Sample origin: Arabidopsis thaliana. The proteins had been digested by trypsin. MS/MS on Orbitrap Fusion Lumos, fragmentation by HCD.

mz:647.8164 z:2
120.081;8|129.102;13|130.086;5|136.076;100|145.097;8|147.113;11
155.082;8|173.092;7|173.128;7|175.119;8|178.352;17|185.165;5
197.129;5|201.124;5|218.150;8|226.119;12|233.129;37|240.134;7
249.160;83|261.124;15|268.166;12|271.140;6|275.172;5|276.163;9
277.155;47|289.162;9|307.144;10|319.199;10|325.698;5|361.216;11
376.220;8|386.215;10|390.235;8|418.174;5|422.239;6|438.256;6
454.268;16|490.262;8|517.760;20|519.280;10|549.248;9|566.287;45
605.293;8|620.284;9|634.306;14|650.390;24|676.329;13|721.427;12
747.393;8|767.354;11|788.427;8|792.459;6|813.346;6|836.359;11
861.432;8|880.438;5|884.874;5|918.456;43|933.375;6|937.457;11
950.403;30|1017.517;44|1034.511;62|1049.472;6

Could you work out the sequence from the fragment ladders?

At charge 2+, a precursor m/z of 647.8164 gives a neutral mass of 1293.618 Da.

y-ion ladder, read starting at the C-terminus, from H2O plus a proton (19.018):
y1 147.113: +128.095 = K
y2 307.144: +160.031 = C(+57.02)
y4 549.248: +242.104 = a gap consistent with N + Q
y5 620.284: +71.036 = A
y6 767.354: +147.070 = F
y7 880.438: +113.084 = L/I
y8 937.457: +57.019 = G
y9 1034.511: +97.054 = P
End of the y ladder to MH+: 260.11 = a gap consistent with L/I + M(+15.99), or P + Y

The steps fix <gap 260.11>PGLFA<gap 242.104>C[Carbamidomethyl]K, where a mass stands for residues that they leave open. Mass does not tell L from I, so L stands for either.

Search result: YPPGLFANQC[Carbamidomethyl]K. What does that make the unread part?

260.11 Da is YP, whose residues add up to 260.116.
242.104 Da is NQ, whose residues add up to 242.102.
Total: 1293.618 Da calculated, 1293.618 Da from the precursor.

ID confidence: confident, 99%
Identified fragments: 120.081 imm(F), 129.102 y1-18, 130.086 y1-17, 136.076 imm(Y), 147.113 y1, 233.129 a2, 261.124 b2, 268.166 internal PGL, 307.144 y2, 418.174 y3-17, 517.760 y9^2, 549.248 y4, 566.287 y10^2, 620.284 y5, 767.354 y6, 880.438 y7, 937.457 y8, 1034.511 y9